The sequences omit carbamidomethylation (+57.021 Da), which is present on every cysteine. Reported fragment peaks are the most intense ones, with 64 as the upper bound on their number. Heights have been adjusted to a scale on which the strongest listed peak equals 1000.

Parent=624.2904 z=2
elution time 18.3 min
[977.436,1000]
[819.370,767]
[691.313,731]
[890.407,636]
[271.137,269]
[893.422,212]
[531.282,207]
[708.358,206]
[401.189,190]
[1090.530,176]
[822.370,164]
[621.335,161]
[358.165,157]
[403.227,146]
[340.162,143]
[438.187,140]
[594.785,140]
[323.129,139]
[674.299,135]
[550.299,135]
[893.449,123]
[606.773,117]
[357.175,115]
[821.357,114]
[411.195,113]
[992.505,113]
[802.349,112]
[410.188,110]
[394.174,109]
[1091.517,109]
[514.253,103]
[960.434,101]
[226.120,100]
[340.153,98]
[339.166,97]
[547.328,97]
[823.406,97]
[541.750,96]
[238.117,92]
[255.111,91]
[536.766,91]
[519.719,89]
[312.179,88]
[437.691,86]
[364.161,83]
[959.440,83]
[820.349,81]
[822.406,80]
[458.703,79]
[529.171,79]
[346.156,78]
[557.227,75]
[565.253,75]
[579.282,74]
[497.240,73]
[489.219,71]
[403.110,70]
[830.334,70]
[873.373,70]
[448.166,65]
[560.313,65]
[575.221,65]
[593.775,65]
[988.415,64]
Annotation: 403.227 (y3 +EVR) | 531.282 (y4 +Q) | 691.313 (y5 +C) | 346.156 (y5(2+)) | 819.370 (y6 +Q) | 410.188 (y6(2+)) | 890.407 (y7 +A) | 977.436 (y8 +S) | 489.219 (y8(2+)) | 1090.530 (y9 +L) | 271.137 (b2 +[Carbamyl]-NL) | 358.165 (b3 +S) | 514.253 (y4-NH3) | 802.349 (y6-NH3) | 873.373 (y7-NH3) | 340.162 (b3-H2O) | 411.195 (b4-H2O) | 357.175 (internal QEV)
Candidate peptides:
  [Carbamyl]-NLSAQCQEVR, probability 0.90
Formula: C48H82N18O19S
Mass error: -5.0 ppm
Share of listed intensity explained: 51%
Backbone bonds with an ion: 7 of 9
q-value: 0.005
Taxon: Rattus norvegicus
Stretches of unproven order: E8-R10

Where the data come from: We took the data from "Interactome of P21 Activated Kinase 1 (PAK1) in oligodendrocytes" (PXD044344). The specimen is from Rattus norvegicus. Sample conditions: material: primary oligodendrocyte culture cells; treatment: anti-PAK1 immunoprecipitation; time: 4 days in vitro; extract: PAK1 immunoprecipitate, in-gel trypsin digest. Digestion: trypsin. Spectra were acquired on timsTOF Pro.